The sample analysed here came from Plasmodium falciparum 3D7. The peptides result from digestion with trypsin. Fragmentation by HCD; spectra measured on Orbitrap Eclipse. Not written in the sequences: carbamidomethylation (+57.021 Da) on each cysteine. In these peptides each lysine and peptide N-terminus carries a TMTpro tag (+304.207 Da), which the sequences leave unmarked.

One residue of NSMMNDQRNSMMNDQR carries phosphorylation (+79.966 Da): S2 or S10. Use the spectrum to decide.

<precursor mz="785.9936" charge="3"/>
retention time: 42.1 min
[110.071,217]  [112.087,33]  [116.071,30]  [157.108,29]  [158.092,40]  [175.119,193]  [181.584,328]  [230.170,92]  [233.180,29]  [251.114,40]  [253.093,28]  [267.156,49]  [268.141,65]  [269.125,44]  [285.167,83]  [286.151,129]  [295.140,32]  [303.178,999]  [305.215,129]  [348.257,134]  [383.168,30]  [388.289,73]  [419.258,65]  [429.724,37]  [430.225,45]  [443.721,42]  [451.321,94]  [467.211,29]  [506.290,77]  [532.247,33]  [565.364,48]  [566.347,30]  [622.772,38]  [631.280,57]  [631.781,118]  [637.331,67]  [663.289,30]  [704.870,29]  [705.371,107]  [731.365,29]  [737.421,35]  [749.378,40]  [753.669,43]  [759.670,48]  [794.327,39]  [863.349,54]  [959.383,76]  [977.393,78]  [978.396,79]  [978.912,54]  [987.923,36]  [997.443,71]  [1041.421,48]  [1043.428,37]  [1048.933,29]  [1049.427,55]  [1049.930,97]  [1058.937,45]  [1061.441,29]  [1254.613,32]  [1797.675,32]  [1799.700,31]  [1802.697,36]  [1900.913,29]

The position is S10, as in NSMMNDQRNS(ph)MMNDQR. Ion evidence (b2 at 506.290, b3 at 637.331 and b6 at 997.443) fits S10, not S2.

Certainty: 99%
Ions assigned:
- 112.09: immonium R-NH3
- 157.11: y1-H2O
- 158.09: y1-NH3
- 175.12: y1
- 285.17: y2-H2O
- 286.15: y2-NH3
- 303.18: y2
- 305.22: intact tag
- 419.26: b1
- 506.29: b2
- 532.25: y4
- 631.28: y10-H3PO4 2+
- 637.33: b3
- 663.29: y5
- 794.33: y6
- 863.35: y7-H3PO4
- 977.39: y8-H3PO4
- 978.40: y8-H3PO4 M+1
- 997.44: b6